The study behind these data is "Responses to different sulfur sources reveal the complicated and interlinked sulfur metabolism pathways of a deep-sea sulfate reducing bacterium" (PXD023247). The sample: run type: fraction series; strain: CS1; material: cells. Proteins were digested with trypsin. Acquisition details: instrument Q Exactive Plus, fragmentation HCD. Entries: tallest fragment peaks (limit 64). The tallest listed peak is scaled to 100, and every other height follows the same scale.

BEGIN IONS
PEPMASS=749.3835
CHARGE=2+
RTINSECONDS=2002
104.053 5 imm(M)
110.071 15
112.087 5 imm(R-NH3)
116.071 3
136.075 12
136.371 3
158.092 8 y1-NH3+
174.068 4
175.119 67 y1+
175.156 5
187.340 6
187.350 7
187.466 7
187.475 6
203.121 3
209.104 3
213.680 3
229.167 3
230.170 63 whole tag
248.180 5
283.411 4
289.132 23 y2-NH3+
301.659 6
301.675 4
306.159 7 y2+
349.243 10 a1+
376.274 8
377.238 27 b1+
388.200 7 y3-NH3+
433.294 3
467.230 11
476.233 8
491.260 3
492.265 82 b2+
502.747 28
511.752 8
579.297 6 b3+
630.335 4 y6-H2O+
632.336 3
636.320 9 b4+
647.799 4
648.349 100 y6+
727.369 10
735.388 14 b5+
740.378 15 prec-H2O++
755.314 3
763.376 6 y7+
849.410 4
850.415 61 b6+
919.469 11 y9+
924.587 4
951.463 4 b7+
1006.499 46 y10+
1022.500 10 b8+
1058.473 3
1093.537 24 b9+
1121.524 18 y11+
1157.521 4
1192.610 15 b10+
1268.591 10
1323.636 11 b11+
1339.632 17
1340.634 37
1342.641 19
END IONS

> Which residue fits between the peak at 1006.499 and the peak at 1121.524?
Observed difference: 115.025. Matching residue: aspartate (D). Residue mass: 115.027.

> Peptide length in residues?
Residues: 12.

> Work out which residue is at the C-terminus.
That is arginine (R).

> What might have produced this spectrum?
{"[+229.1629]-FDSGVDTAAVMR": 0.99}

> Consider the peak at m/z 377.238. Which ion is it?
The ion observed at m/z 377.238 is b1+. It represents the first residue (F), charge 1+.

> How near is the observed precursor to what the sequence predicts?
Calculated m/z: 749.3821; error: +1.9 ppm.

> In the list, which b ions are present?
b1, b2, b3, b4, b5, b6, b7, b8, b9, b10 and b11.

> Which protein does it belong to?
P-type Zn(2+) transporter (DQK91_01210, A0A6P1ZMR0), residues 59 to 70 (shared; other genes: 1).